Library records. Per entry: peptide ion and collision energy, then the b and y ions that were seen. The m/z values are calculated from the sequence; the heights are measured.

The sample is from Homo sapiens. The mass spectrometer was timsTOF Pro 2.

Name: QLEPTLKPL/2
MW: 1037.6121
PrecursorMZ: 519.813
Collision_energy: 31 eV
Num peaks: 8
229.155 817 y2
357.250 744 y3
371.193 766 b3
470.334 554 y4
569.293 904 b5
571.381 999 y5
668.434 408 y6
797.477 919 y7

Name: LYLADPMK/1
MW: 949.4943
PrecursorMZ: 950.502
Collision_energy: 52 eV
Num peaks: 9
277.155 863 b2
278.153 720 y2
375.206 999 y3
390.239 761 b3
461.276 435 b4
561.270 965 y5
576.303 380 b5
674.354 652 y6
804.396 741 b7

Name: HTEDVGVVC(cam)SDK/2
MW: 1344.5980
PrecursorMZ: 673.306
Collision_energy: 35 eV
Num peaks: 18
239.114 300 b2
349.172 273 y3
368.156 264 b3
483.183 554 b4
509.202 427 y4
582.252 338 b5
608.271 293 y5
639.273 460 b6
707.339 190 y6
738.342 975 b7
764.361 231 y7
837.410 439 b8
863.429 127 y8
978.456 240 y9
997.441 288 b9
1107.499 285 y10
1199.500 196 b11
1208.546 999 y11

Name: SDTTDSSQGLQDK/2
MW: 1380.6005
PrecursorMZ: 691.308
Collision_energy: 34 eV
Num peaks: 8
405.162 485 b4
560.304 999 y5
688.362 389 y6
775.394 441 y7
862.427 455 y8
977.453 463 y9
992.417 500 b10
1078.501 588 y10

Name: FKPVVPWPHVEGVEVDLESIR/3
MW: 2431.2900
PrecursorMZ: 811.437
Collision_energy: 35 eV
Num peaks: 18
373.223 495 b3
375.235 323 y3
571.360 84 b5
617.362 420 y5
732.389 376 y6
789.910 398 y14 2+
801.427 999 b14 2+
831.457 508 y7
854.492 300 b7
931.476 663 y16 2+
960.500 336 y8
981.010 645 y17 2+
1029.538 566 b18 2+
1030.544 513 y18 2+
1079.071 495 y19 2+
1116.589 119 y10
1245.632 252 y11
1578.812 424 y14

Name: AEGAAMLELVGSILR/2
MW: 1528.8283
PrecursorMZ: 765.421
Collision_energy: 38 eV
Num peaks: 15
329.146 336 b4
488.319 520 y4
531.223 516 b6
545.341 999 y5
644.307 725 b7
644.409 483 y6
757.493 897 y7
773.350 37 b8
886.434 442 b9
886.536 336 y8
985.502 225 b10
999.620 426 y9
1130.660 147 y10
1201.697 360 y11
1329.756 41 y13

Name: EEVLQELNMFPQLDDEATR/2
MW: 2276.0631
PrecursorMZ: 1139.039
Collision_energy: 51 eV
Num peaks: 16
347.204 604 y3
358.161 420 b3
471.245 611 b4
476.246 643 y4
591.273 585 y5
599.304 573 b5
706.300 999 y6
728.346 891 b6
819.384 528 y7
841.430 547 b7
955.473 516 b8
1044.496 827 y9
1086.514 528 b9
1191.564 395 y10
1233.582 178 b10
1330.635 566 b11

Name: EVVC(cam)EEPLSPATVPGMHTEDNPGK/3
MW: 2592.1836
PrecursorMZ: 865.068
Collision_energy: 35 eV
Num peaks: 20
415.230 865 y4
488.217 507 b4
530.257 467 y5
591.764 561 y11 2+
617.260 388 b5
641.298 298 y12 2+
746.303 204 b6
760.347 378 y7
775.867 820 y15 2+
819.383 537 y16 2+
924.451 820 y18 2+
956.439 383 b8
988.973 497 y19 2+
1043.471 666 b9
1053.494 999 y20 2+
1089.988 532 b20 2+
1133.509 567 y21 2+
1182.521 412 y11
1183.044 810 y22 2+
1550.727 184 y15

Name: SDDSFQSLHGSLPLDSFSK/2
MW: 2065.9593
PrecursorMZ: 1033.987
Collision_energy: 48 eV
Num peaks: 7
468.245 970 y4
583.272 672 y5
793.409 999 y7
906.493 663 y8
1050.547 893 y10
1187.605 826 y11
1300.690 692 y12

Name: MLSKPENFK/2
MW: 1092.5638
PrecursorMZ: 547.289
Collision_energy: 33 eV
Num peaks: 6
537.267 605 y4
634.320 999 y5
762.414 260 y6
800.397 402 b7
849.446 321 y7
962.531 183 y8

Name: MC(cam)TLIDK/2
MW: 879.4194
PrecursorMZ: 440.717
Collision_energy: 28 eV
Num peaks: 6
375.224 999 y3
393.126 625 b3
488.308 567 y4
506.210 407 b4
589.356 664 y5
749.386 771 y6